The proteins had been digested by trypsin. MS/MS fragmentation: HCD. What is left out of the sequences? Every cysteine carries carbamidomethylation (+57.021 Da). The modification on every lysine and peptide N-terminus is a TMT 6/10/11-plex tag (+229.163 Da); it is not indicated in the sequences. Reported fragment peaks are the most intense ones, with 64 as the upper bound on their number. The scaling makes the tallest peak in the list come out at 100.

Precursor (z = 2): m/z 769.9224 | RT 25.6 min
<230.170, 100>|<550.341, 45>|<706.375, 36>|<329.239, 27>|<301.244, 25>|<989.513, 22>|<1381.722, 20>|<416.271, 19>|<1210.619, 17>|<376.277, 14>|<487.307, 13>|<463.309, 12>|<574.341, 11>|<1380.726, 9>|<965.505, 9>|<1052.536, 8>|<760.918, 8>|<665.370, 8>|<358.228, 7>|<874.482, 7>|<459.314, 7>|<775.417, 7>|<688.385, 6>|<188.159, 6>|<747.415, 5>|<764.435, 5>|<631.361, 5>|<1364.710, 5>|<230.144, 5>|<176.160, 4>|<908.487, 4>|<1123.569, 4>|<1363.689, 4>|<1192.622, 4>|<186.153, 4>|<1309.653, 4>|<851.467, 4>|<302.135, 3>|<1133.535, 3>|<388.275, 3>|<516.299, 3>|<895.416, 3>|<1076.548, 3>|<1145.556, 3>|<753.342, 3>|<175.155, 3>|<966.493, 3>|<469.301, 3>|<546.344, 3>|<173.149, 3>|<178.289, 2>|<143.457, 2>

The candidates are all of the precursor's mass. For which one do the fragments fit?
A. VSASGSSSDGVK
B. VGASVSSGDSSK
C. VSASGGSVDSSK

C, namely VSASGGSVDSSK. The b and y ions that match come to 11 for A, 9 for B and 21 for C.

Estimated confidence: confident, 99%
Peaks accounted for: intact tag (230.170), a(1) (301.244), internal-SVD (302.135), b(1) (329.239), y(1) (376.277), a(2) (388.275), b(2) (416.271), a(3) (459.314), y(2) (463.309), b(3)-H2O (469.301), b(3) (487.307), a(4) (546.344), y(3) (550.341), b(4) (574.341), b(5) (631.361), y(4) (665.370), b(6) (688.385), y(5)-NH3 (747.415), prec-H2O(2+) (760.918), y(5) (764.435), b(7) (775.417), y(6) (851.467), b(8) (874.482), y(7) (908.487), y(8) (965.505), b(9) (989.513), y(9) (1052.536), b(10) (1076.548), y(10) (1123.569), b(11)-H2O (1145.556), y(11) (1210.619)